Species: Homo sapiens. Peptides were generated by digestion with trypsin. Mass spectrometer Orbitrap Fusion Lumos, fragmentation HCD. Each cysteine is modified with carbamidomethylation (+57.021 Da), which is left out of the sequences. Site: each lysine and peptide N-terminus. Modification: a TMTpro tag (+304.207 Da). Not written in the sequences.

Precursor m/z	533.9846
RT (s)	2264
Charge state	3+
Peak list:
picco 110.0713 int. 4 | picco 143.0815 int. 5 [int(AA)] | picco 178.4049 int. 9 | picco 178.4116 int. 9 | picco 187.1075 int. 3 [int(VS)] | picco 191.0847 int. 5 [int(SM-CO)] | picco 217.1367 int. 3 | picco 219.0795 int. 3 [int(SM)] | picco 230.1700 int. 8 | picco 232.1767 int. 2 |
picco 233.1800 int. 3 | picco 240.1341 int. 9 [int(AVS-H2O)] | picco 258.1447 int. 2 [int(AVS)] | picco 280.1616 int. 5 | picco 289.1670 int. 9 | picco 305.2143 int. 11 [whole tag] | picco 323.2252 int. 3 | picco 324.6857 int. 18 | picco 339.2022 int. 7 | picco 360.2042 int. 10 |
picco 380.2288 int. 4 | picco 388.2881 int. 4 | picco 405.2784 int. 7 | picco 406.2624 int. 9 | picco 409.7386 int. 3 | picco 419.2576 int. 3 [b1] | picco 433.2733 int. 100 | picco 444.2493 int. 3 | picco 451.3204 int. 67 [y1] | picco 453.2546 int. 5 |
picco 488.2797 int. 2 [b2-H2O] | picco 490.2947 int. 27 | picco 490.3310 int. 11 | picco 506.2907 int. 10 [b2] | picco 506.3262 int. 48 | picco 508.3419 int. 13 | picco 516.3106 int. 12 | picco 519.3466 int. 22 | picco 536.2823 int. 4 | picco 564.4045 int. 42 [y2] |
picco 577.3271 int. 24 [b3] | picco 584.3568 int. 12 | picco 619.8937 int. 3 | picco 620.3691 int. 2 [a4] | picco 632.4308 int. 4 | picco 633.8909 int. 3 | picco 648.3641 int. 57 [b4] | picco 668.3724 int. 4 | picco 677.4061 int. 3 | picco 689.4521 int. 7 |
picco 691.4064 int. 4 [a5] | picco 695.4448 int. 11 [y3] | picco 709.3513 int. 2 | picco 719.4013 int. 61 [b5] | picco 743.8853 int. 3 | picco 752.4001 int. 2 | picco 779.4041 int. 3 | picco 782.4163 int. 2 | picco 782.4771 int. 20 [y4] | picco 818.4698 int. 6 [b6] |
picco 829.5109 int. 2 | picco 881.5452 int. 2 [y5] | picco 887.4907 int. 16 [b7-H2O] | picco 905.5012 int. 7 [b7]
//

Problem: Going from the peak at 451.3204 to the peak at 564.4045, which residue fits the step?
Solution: A gap of 113.0841 fits leucine or isoleucine (L/I), residue mass 113.0841.

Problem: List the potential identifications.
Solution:
  NSAAAVSMLK 99%

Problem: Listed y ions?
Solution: y1, y2, y3, y4 and y5.

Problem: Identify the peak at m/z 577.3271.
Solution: m/z: 577.3271 | Ion: b3 | Description: the first 3 residues (NSA), charge 1+

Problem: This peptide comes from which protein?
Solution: Proteasome subunit alpha type-4 (PSMA4, P25789), residues 167 to 176.

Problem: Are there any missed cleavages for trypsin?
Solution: No site was missed.